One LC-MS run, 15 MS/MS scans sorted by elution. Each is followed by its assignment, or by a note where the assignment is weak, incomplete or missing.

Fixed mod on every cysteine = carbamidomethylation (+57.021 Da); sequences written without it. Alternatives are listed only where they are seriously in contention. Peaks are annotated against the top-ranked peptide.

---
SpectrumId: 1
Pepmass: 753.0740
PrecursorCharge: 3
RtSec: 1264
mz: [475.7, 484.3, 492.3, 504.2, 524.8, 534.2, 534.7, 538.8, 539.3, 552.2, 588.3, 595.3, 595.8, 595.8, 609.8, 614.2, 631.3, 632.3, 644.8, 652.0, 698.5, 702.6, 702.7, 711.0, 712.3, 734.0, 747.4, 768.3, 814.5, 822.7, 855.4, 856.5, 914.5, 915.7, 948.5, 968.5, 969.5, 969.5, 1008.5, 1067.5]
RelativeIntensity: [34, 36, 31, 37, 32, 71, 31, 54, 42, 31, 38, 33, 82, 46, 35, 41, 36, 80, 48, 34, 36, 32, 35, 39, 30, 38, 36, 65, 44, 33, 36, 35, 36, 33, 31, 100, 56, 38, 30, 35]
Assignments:
631.3	y6
768.3	y7
855.4	y8
968.5	y9
1067.5	y10
538.8	b11++
595.8	b12++
644.8	b13++
969.5	y9 isotope
Likeliest peptide: SRLAKASGAYAIVISHNPDTGK isolated at M+1 (highly likely, 90%)
Mods: none
Protein match: 60S large subunit ribosomal protein uL2 (A0A7L5NWP8)
Protein positions: 124-145

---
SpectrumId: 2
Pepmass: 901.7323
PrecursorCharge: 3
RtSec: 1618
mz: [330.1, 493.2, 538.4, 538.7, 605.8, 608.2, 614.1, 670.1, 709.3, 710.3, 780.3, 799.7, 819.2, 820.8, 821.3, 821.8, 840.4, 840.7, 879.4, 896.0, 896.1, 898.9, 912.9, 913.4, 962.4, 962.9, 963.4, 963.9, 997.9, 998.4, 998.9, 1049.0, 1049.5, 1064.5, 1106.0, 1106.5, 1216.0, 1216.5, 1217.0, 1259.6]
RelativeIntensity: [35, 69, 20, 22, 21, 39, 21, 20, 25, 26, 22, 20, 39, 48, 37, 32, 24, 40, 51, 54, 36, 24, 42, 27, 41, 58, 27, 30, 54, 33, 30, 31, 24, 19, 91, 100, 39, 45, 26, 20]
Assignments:
840.4	y7
820.8	y15++
912.9	y17++
962.9	y18++
997.9	y19++
1049.0	y20++
1106.5	y21++
1216.0	y23++
1259.6	y24++
330.1	b5
493.2	b6
608.2	b7
709.3	b8
780.3	b9
879.4	b10
1049.5	b22++
896.0	p-H2O+++
Likeliest peptide: GGASGYDTAVALPASGDDEEYAKEN(deam)SK (more likely than not, 80%)

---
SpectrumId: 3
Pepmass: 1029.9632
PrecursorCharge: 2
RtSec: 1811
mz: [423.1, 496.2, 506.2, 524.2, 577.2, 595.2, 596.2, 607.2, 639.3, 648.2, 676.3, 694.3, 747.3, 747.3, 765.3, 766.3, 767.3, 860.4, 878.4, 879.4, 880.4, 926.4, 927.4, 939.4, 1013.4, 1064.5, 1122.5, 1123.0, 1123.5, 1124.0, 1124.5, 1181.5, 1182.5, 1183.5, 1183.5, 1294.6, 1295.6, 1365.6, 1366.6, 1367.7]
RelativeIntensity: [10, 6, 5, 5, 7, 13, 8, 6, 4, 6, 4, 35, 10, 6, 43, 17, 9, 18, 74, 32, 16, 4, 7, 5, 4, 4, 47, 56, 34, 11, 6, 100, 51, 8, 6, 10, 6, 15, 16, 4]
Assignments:
639.3	y5
926.4	y8
1013.4	y9
1181.5	y11
1294.6	y12
648.2	y12++
1365.6	y13
423.1	b4
524.2	b5
595.2	b6
694.3	b7
765.3	b8
878.4	b9
506.2	b5-H2O
577.2	b6-H2O
676.3	b7-H2O
747.3	b8-H2O
860.4	b9-H2O
496.2	a5
766.3	b8 isotope
879.4	b9 isotope
1182.5	y11 isotope
1295.6	y12 isotope
Likeliest peptide: SGYDTAVALPASGDDEEYAK (highly likely, 90%)
Mods: none
Mass error: +2.6 ppm
Protein match: Oxygen-evolving enhancer protein 1, chloroplastic (PSBO, P46483)
Protein positions: 256-275

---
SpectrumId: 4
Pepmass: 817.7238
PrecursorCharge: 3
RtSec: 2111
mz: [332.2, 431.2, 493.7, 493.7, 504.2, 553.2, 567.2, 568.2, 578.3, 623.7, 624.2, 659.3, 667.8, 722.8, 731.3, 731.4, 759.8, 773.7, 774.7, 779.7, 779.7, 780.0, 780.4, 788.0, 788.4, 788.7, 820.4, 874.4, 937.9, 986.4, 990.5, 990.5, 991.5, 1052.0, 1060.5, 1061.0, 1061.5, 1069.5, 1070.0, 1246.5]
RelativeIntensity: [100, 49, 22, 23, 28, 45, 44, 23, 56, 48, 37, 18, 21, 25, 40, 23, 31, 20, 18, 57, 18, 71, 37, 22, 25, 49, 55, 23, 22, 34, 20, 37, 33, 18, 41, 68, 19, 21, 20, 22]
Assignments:
332.2	y2
431.2	y3
578.3	y4
820.4	y5
990.5	y7
779.7	y18+++
504.2	b4
986.4	b8
493.7	b8++
567.2	b9++
1246.5	b10
623.7	b10++
667.8	b11++
731.3	b12++
759.8	b13++
937.9	b15++
1061.0	b17++
788.4	b18+++
722.8	b12-NH3++ or b12-H2O++
1052.0	b17-NH3++ or b17-H2O++
Likeliest peptide: DPYQEHTDFLSQGLK(gg)M(ox)VK(gg)A (highly likely, 90%)
Mods: a diglycine remnant of ubiquitin on K15, oxidation on M16 and a diglycine remnant of ubiquitin on K18
Mass error: -1.7 ppm
Protein match: Small ribosomal subunit protein uS5 (A0A7L5NZR6)
Protein positions: 239-257

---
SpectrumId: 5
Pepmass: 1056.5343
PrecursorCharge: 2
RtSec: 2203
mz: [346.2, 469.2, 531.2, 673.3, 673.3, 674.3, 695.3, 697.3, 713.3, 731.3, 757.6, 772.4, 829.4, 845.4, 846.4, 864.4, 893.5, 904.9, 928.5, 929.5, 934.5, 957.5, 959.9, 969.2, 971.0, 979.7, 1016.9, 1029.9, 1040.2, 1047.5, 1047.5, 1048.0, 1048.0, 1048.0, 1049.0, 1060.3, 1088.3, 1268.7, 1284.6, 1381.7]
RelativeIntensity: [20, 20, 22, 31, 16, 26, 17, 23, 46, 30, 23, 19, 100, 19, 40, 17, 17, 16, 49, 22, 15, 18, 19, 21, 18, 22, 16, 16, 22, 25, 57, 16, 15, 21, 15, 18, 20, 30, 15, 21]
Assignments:
673.3	y6
772.4	y7
829.4	y8
928.5	y9
1381.7	y13
531.2	b6
731.3	b8
845.4	b9
713.3	b8-H2O
1047.5	p-H2O++
929.5	y9 isotope
Likeliest peptide: SSALGDSINPNQVGVGDNVIR (highly likely, 90%)
Mods: none
Mass error: -3.2 ppm
Protein match: Ubiquinol-cytochrome-c reductase complex core protein 2, mitochondrial (P43265)
Protein positions: 18-38

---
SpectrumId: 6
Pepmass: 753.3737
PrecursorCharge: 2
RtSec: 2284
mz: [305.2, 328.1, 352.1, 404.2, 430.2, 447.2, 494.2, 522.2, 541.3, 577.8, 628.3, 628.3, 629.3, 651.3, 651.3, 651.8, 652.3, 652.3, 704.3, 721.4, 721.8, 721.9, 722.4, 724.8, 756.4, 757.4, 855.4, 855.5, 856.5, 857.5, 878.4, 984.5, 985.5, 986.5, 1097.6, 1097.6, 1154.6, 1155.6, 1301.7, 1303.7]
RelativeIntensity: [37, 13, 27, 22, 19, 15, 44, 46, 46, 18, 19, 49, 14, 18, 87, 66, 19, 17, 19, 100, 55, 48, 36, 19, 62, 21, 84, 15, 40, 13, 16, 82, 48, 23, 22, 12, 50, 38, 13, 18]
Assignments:
305.2	y3
404.2	y4
541.3	y5
628.3	y6
756.4	y7
855.4	y8
984.5	y9
1097.6	y10
1154.6	y11
577.8	y11++
1301.7	y12
724.8	y13++
352.1	b3
522.2	b5
651.3	b6
878.4	b8
494.2	a5
651.8	y12++ or b12++
629.3	y6 isotope
757.4	y7 isotope
985.5	y9 isotope
1155.6	y11 isotope
Likeliest peptide: GM(ox)FGLEVQSHVTGK (almost certain, 99%)
Mods: oxidation on M2
Mass error: -1.0 ppm

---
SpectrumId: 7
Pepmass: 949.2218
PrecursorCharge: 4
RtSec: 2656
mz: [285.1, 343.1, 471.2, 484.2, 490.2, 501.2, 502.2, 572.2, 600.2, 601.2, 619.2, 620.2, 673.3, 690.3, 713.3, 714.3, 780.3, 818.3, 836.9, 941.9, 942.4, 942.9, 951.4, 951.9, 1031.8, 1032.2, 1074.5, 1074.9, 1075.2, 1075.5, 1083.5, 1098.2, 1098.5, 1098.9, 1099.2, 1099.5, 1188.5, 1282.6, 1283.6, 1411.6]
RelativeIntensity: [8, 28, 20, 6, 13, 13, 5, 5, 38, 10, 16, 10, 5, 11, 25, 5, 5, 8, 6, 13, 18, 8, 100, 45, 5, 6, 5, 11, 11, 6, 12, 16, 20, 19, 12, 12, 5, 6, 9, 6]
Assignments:
600.2	y5
471.2	y8++
1031.8	y27+++
1074.9	y28+++
1098.5	y29+++
501.2	b5
572.2	b6
713.3	b14++
1075.5	b20++
951.4	b26+++
484.2	b5-NH3
673.3	a7
1283.6	a13 or b24-NH3++
502.2	b5 isotope
601.2	y5 isotope
Likeliest peptide: SDANLAEADIIVVNGHEIKCIM(ox)ATRNPEDLPWGK isolated at M+1 (less likely, 35%); or SDANLAEADIIVVNGHEIKCIM(ox)ATRN(deam)PEDLPWGK (less likely, 10%); or SDANLAEADIIVVN(deam)GHEIKCIM(ox)ATRNPEDLPWGK (less likely, 10%)

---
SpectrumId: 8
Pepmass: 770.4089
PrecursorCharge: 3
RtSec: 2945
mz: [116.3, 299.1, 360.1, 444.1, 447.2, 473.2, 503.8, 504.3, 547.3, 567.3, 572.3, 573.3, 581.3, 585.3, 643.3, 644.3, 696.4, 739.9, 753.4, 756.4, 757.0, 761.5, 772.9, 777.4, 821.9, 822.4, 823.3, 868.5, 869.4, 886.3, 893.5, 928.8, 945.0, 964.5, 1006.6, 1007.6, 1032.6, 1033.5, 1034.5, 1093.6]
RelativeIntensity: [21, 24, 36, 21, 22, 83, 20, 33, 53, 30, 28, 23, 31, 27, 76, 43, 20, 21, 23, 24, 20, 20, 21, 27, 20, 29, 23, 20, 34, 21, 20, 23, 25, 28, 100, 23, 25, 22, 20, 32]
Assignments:
581.3	y5
1006.6	y9
504.3	y9++
1093.6	y10
547.3	y10++
777.4	y15++
869.4	y17++
360.1	b3
473.2	b4
572.3	b5
643.3	b6
756.4	b7
1007.6	y9 isotope
Likeliest peptide: PFDIVAINAGSMSPEQAAHLLK (highly likely, 90%)
Mods: none
Mass error: +7.1 ppm

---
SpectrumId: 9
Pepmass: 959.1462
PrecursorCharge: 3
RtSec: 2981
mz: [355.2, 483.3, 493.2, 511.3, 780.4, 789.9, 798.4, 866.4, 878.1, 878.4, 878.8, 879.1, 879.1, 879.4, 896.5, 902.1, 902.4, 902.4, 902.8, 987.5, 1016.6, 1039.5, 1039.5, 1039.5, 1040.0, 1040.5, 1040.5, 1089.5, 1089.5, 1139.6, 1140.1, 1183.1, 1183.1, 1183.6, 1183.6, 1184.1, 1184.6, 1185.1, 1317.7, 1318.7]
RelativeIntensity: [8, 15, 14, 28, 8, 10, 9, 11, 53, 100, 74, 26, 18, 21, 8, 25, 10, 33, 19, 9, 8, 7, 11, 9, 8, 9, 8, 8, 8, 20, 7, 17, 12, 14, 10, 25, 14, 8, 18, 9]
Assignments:
789.9	y16++
1039.5	y22++
1183.1	y25++
878.4	y28+++
902.1	y29+++
511.3	b6
798.4	b9
1184.1	b26++
493.2	b6-H2O
483.3	a6
780.4	b9-H2O or y16-H2O++
1139.6	y24++ or b25-H2O++
Likeliest peptide: ATAPGLSTVGVVGMGAMGHGIAQMTAAAGYK (about even, 60%)

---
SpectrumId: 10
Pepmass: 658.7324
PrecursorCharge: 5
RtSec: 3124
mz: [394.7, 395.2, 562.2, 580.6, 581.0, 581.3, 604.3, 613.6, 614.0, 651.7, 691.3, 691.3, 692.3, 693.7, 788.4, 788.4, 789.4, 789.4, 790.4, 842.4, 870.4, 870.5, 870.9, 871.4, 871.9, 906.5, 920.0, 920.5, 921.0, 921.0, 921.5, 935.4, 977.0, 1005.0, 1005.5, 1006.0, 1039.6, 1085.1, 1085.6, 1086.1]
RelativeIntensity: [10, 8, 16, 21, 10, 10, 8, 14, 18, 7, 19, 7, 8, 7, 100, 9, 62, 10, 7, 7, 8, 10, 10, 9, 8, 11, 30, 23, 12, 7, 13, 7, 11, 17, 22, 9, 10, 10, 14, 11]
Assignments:
562.2	y4
691.3	y5
788.4	y6
935.4	y7
842.4	b14++
870.9	b15++
581.0	b15+++
920.0	b16++
614.0	b16+++
977.0	b17++
651.7	b17+++
1005.5	b18++
1085.6	b19++
Likeliest peptide: YRVAQ(deam)VIHGRWAMLGVLGCWFPECINR (more likely than not, 70%)

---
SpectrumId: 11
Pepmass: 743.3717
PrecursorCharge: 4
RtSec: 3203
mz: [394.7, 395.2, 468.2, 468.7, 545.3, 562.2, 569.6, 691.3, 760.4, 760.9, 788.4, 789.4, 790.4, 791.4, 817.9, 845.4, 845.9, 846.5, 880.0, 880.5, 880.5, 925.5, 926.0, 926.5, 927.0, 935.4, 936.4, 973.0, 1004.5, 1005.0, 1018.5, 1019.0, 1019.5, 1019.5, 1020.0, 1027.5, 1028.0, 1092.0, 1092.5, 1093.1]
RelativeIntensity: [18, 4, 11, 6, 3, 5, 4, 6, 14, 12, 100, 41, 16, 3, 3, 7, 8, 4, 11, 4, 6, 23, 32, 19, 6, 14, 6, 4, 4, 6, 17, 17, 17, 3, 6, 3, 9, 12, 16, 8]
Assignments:
562.2	y4
691.3	y5
788.4	y6
394.7	y6++
935.4	y7
468.2	y7++
760.4	b14++
845.9	b16++
926.0	b17++
1018.5	b18++
1092.5	b19++
789.4	y6 isotope
936.4	y7 isotope
Likeliest peptide: VAQ(deam)VIHGRWAMLGVLGCWFPECINR (more likely than not, 65%)

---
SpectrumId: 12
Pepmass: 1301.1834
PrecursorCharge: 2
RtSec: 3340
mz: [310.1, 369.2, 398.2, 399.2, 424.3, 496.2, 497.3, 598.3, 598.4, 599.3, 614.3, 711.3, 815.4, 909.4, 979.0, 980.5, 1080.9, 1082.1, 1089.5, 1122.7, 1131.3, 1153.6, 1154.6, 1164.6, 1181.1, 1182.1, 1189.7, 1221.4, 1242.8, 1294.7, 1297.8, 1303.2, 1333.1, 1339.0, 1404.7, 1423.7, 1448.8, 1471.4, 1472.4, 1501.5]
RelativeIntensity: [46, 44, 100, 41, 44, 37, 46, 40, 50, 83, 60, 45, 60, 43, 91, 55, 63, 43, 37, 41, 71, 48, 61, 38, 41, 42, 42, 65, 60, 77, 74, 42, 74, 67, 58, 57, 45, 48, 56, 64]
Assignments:
310.1	y2
496.2	y3
909.4	y8
1153.6	y10
1423.7	y13
1181.1	y23++
398.2	b5
497.3	b6
598.4	b7
1448.8	b16
Likeliest peptide: GALGVVTPELLAGNGVPFGEGAVWYK (highly likely, 90%)
Mods: none
Mass error: -4.5 ppm

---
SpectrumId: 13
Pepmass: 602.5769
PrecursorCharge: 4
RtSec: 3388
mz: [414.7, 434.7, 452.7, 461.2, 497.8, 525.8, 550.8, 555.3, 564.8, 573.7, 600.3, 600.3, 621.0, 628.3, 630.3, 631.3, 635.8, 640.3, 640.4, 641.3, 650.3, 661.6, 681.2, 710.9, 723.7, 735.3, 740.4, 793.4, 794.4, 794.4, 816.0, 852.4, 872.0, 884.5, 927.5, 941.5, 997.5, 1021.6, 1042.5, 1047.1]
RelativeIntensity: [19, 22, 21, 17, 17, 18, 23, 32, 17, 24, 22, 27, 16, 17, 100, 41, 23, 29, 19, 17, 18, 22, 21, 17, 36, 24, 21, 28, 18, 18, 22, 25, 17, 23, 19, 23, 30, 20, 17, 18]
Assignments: no ion series assigned
Likeliest peptide: not identified

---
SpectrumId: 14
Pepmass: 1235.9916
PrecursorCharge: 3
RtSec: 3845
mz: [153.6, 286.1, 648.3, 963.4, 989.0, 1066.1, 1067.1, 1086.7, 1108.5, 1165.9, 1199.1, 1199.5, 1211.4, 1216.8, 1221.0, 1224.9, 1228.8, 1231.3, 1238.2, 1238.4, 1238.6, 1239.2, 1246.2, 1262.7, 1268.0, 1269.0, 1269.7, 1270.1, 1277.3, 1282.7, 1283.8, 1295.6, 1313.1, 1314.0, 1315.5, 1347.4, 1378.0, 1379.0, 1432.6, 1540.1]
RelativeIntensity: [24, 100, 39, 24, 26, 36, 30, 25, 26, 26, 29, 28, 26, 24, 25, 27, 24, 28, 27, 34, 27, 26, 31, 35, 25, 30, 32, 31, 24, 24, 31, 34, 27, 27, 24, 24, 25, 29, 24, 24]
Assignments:
286.1	y3
648.3	y7
1066.1	b21++
1295.6	b25++
1086.7	b10-NH3
Likeliest peptide: NGRLAM(ox)IAFLGLVSQANTTGVSPFQNLAAVFGASPVA (about even, 60%)

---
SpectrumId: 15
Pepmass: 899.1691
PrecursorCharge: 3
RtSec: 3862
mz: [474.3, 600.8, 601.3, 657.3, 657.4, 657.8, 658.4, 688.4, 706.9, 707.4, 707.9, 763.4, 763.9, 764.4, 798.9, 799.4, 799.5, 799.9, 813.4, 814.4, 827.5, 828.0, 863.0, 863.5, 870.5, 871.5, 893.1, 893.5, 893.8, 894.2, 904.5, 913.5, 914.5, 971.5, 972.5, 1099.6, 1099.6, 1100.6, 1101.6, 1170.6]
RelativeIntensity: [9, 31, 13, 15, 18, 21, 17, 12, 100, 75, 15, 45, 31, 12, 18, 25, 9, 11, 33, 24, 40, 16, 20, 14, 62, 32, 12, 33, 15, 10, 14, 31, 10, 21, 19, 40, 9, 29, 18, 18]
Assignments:
474.3	y3
813.4	y6
870.5	y7
971.5	y8
1099.6	y10
1170.6	y11
657.8	b12++
706.9	b13++
763.4	b14++
799.4	b15++
827.5	b16++
863.0	b17++
913.5	b18++
904.5	b18-H2O++
893.5	p-H2O+++
871.5	y7 isotope
Likeliest peptide: TPDPITLTTFLLVLAGATGPIELWR (highly likely, 90%)
Mods: none
Mass error: -5.3 ppm
Protein match: Chloroplast light-harvesting complex I protein (Lhca9, A8HPE0)
Protein positions: 46-70

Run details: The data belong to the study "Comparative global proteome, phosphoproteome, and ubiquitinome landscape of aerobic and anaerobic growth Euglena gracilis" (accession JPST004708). Sample from Euglena gracilis. The sample: strain: NIES-48; material: cells; treatment: aerobic; medium: nitrogen-free modified Cramer-Myers medium pH 3.5; extract: K-epsilon-GG ubiquitin remnant peptide enrichment; method: timsTOF HT, 60 min gradient, DDA. Proteins were cut into peptides with trypsin. Fragment m/z values are accurate only to about 0.5.